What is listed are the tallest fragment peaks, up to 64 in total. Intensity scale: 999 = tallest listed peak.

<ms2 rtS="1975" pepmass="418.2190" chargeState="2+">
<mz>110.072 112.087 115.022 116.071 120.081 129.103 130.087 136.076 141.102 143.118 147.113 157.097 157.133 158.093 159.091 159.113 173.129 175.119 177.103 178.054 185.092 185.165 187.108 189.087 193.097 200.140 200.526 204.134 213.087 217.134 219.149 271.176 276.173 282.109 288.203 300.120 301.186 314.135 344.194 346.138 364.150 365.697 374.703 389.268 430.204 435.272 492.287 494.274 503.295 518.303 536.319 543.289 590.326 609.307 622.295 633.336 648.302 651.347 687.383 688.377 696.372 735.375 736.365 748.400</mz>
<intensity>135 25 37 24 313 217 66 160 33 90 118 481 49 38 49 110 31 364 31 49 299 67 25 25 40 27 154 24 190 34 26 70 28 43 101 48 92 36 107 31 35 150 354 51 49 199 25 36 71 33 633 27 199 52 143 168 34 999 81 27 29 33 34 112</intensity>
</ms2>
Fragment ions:
175.12 → y1
288.20 → y2
435.27 → y3
536.32 → y4
651.35 → y5
748.40 → y6
374.70 → y6++
185.09 → b2
300.12 → b3
158.09 → y1-NH3
271.18 → y2-NH3
518.30 → y4-H2O
633.34 → y5-H2O
365.70 → y6-H2O++
282.11 → b3-H2O
157.10 → a2
213.09 → int PD
314.14 → int PDT
346.14 → int DTF-H2O
364.15 → int DTF
112.09 → immonium R-NH3
120.08 → immonium F
Interpretation: SPDTFIR
Certainty: 0.99
Competing matches: none close
Formula: C37H58N10O12
Monoisotopic mass: 834.4236 Da
Precursor mass error: -0.1 ppm
Share of listed intensity explained: 63%
Bond coverage: 6 of 6
Protein: Uncharacterized protein (GEV33_002357, A0A8J6LIT0)
Species: Tenebrio molitor
Neutral mass: 834.423 Da
Stretches of unproven order: none

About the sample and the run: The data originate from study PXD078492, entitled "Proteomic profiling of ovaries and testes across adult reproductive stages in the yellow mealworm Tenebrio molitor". Sample organism: Tenebrio molitor. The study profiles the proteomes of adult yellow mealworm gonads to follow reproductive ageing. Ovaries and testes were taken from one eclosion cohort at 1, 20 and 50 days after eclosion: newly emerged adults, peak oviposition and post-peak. Proteins were cut into peptides with trypsin. Data were collected with HCD fragmentation on Q Exactive HF.